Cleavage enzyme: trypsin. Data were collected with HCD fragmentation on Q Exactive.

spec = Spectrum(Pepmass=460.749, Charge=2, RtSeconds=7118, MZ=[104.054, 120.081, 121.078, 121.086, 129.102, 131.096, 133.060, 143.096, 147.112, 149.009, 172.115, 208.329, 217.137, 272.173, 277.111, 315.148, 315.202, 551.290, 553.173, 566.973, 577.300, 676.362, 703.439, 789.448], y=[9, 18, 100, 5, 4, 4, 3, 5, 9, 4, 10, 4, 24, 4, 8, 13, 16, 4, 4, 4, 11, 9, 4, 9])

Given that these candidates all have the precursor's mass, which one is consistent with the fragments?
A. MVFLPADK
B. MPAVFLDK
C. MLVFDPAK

C.

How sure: confident, 99%
Annotated peaks:
104.054 → M immonium
120.081 → F immonium
129.102 → y1-H2O+
147.112 → y1+
217.137 → a2+
315.202 → y3+
577.300 → y5+
676.362 → y6+
789.448 → y7+